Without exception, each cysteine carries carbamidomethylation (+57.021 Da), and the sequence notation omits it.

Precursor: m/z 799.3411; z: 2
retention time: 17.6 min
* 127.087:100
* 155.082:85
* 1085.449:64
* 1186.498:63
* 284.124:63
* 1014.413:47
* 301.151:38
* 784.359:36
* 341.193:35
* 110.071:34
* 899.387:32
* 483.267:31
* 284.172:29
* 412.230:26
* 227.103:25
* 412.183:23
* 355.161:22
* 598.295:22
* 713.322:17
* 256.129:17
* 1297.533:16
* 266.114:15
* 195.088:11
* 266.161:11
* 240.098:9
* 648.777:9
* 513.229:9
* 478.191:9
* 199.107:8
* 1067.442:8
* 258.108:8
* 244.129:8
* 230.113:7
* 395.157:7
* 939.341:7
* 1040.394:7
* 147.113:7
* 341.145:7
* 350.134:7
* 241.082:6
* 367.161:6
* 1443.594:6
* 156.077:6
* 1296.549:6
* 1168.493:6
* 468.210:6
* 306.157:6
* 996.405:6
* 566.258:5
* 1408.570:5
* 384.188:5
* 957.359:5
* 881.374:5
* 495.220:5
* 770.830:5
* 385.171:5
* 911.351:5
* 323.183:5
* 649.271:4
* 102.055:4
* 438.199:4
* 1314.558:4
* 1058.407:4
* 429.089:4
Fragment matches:
102.055 immonium E
110.071 immonium H
127.087 a2
147.113 y1
155.082 b2
195.088 int GH
199.107 int PE-CO
227.103 int PE
230.113 int QT
240.098 int EQ-H2O
256.129 a3
258.108 int EQ
266.114 b3-H2O
266.161 y2-H2O
284.124 b3
284.172 y2
301.151 int QTA
323.183 y3-H2O
341.193 y3
355.161 int PEQ
384.188 a4
395.157 b4-NH3
412.183 b4
412.230 y4
483.267 y5
495.220 b5-H2O
513.229 b5
566.258 b6-H2O
598.295 y6
648.777 y13-H2O^2+
649.271 y13-NH3^2+
713.322 y7
770.830 y15^2+
784.359 y8
881.374 y9-H2O
899.387 y9
996.405 y10-H2O
1014.413 y10
1067.442 y11-H2O
1085.449 y11
1168.493 y12-H2O
1186.498 y12
1296.549 y13-H2O
1297.533 y13-NH3
1314.558 y13
1443.594 y14
Candidate sequences:
#1 GPEQTADDADDAAGHK (prob. 0.99)
Modified residues: none; Elemental formula: C63H96N20O29; Cleavages seen: 15 of 15; Source protein: Regulatory-associated protein of mTOR (RPTOR, Q8N122); Protein positions: 933-948; Neutral mass: 1596.668 Da; Residues the ladder does not order: none

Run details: Taxonomy: Homo sapiens. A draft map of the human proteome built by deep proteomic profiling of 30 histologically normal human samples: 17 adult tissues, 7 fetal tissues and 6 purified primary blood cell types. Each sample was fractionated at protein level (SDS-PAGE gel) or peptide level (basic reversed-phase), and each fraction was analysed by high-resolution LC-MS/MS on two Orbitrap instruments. Recorded for this sample: clinical group: histologically normal; time: adult; material: adrenal gland; extract: basic reversed-phase peptide fractionation; method: basic reversed-phase fractionation, LTQ Orbitrap Velos; fraction: 05. Cleaved with trypsin. The experiment used HCD for fragmentation.